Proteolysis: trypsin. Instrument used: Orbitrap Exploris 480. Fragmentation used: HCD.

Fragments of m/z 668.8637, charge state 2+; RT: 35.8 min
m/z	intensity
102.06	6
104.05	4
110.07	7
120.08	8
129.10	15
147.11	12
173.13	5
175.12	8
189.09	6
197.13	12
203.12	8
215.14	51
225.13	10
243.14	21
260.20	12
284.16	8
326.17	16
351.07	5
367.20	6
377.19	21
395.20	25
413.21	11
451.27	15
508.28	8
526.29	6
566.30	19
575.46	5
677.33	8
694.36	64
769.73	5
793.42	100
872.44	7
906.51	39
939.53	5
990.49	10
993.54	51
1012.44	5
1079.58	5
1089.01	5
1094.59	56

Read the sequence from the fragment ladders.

The precursor at m/z 668.8637 with charge 2+ has a neutral mass of 1335.713 Da.

The y ions, taken from the C-terminus, build up from water plus a proton (19.018):
y1 175.12: +156.10 = R
y3 451.27: +276.15 = tentatively L/I + Y, order unknown
y4 566.30: +115.03 = D
y5 694.36: +128.06 = Q
y6 793.42: +99.06 = V
y7 906.51: +113.09 = L/I
y8 993.54: +87.03 = S
y9 1094.59: +101.05 = T
Difference between MH+ and the last y ion: 242.13 = tentatively E + L/I, or K + N, order unknown

So far the sequence reads [gap 242.13]TSLVQD[gap 276.15]R, with masses in place of the unread parts. L = Leu or Ile.

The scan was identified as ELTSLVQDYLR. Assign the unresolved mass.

The gap of 242.13 is EL, calculated 242.127.
The gap of 276.15 is YL, calculated 276.147.
Calculated mass 1335.703 Da; observed 1335.713 Da.

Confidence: 0.99
Peak assignments: [(102.06, "a1+"), (175.12, "y1+"), (189.09, "int(TS)"), (215.14, "a2+"), (225.13, "b2-H2O+"), (243.14, "b2+"), (326.17, "b3-H2O+"), (413.21, "b4-H2O+"), (451.27, "y3+"), (526.29, "b5-H2O+"), (566.30, "y4+"), (677.33, "y5-NH3+"), (694.36, "y5+"), (793.42, "y6+"), (906.51, "y7+"), (993.54, "y8+"), (1094.59, "y9+")]